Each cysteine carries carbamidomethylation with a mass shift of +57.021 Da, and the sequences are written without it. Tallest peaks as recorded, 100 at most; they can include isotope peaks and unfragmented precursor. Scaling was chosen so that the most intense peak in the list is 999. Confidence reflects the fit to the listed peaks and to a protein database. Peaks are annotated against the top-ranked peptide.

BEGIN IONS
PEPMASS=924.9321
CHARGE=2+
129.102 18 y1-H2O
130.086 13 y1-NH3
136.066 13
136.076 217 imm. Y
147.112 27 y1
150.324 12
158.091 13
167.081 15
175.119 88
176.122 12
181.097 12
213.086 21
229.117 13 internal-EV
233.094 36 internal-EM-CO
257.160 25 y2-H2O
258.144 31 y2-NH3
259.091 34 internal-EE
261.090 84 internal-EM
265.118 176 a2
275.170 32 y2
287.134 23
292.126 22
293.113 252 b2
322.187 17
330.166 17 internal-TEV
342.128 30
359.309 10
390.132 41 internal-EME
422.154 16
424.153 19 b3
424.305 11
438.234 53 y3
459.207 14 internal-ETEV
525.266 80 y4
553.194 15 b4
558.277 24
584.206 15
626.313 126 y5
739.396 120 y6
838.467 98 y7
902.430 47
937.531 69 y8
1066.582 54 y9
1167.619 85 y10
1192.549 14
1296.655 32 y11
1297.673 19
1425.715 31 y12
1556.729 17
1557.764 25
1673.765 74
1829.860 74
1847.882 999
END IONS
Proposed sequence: YEMEETEVVITSYQK [near certain, 99%]
Elemental formula: C81H125N17O30S; Theoretical neutral mass: 1847.8499 Da; Intensity explained: 53%; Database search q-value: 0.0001; Protein match: Non-muscle caldesmon (Cald1, Q62736); Protein positions: 154-168; Measured neutral mass: 1847.850 Da

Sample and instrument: Sample: Rattus norvegicus. Recorded for this sample: material: bone marrow mesenchymal stem cells (lysate); pull-down: IgG control; extract: immunoprecipitate. Digestion: trypsin. Spectra were acquired on Q Exactive. The peak lists were processed by MaxQuant, which moves fragments of known charge to their 1+ m/z.